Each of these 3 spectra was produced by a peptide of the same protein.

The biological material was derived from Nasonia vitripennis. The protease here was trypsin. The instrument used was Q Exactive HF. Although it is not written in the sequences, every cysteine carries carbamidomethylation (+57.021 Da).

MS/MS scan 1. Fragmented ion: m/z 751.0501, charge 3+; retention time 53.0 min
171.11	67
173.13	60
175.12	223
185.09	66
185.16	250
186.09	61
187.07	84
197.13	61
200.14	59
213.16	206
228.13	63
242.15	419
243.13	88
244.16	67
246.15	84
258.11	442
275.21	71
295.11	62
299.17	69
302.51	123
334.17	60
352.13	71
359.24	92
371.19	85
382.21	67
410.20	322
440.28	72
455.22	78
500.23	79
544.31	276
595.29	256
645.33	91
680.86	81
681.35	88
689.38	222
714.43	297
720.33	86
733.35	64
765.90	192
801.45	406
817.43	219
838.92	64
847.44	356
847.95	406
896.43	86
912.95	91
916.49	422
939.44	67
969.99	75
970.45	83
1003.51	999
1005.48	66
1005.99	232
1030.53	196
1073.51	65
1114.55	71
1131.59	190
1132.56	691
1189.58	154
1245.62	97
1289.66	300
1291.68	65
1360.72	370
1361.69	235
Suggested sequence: AGIANMYGIAGTTNVQGEEVKK, 99%
Annotated peaks:
916.49 y8
242.15 b3
847.95 y16²⁺ M+1
1360.72 y13
847.44 y16²⁺
410.20 b5-NH3
1289.66 y12
689.38 y6
817.43 y7
1030.53 y9
765.90 y15²⁺
1131.59 y10
645.33 y12²⁺
912.95 y17²⁺
680.86 y13²⁺
969.99 y18²⁺
1114.55 y10-NH3
352.13 internal MYG
275.21 y2
1005.48 y19²⁺
838.92 y16-NH3²⁺
334.17 internal YGI

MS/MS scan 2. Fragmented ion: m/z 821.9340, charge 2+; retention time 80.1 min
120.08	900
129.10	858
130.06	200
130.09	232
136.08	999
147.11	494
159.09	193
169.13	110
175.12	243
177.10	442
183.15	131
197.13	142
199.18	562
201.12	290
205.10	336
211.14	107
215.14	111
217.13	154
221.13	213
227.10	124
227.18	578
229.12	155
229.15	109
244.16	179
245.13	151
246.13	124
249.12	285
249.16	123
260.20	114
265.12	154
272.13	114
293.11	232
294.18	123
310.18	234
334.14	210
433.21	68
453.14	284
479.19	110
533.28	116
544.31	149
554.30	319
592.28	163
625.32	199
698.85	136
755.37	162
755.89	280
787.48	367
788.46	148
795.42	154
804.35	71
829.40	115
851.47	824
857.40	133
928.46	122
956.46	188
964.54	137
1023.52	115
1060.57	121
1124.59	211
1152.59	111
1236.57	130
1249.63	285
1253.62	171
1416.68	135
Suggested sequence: LLYECIPM(ox)AYIIK, 99%
Annotated peaks:
136.08 immonium Y
129.10 y1-H2O
851.47 y7
227.18 b2
199.18 a2
147.11 y1
453.14 internal YEC
130.09 y1-NH3
1124.59 y9
1253.62 y10
592.28 internal PM(ox)AYI
964.54 y8
1416.68 y11
260.20 y2
479.19 internal PM(ox)AY

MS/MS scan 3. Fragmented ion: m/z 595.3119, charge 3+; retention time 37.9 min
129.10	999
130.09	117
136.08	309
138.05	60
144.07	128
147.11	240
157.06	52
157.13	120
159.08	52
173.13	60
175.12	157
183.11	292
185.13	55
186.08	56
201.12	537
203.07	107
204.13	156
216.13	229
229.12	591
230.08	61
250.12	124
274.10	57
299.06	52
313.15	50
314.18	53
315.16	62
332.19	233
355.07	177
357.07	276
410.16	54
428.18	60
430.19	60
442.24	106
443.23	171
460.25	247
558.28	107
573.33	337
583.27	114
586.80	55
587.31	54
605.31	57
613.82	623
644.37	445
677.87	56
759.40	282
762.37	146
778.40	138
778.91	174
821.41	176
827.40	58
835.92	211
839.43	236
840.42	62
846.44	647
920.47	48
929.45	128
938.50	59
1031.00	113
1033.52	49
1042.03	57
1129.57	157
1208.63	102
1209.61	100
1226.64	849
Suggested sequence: LDNSKPPSVSDALQQGK, 99%
Annotated peaks:
129.10 y1-H2O
1226.64 y12
846.44 y8
613.82 y12²⁺
229.12 b2
201.12 a2
644.37 y6
573.33 y5
759.40 y7
460.25 y4
147.11 y1
839.43 b8
332.19 y3
216.13 internal SK
835.92 y16²⁺
821.41 b8-H2O
778.91 y15²⁺ M+1
443.23 y4-NH3
1129.57 y11
204.13 y2
778.40 y15²⁺
157.13 internal AL-CO
130.09 y1-NH3
583.27 internal PPSVSD
203.07 internal SD
558.28 b5
442.24 y4-H2O
1208.63 y12-H2O
1209.61 y12-NH3
315.16 a3
230.08 internal DN
430.19 b4
938.50 b9
827.40 y16-NH3²⁺
274.10 internal SDA
605.31 y12-NH3²⁺
677.87 y13²⁺
185.13 internal AL
314.18 y6-NH3²⁺
920.47 b9-H2O

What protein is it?
Fructose-1,6-bisphosphatase isozyme 2 (100114529, A0A7M7IPB6).

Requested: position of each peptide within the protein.
AGIANMYGIAGTTNVQGEEVKK (54-75), LDNSKPPSVSDALQQGK (145-161), LLYECIPMAYIIK (280-292).

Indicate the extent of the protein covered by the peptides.
Coverage 15% (52/338 residues).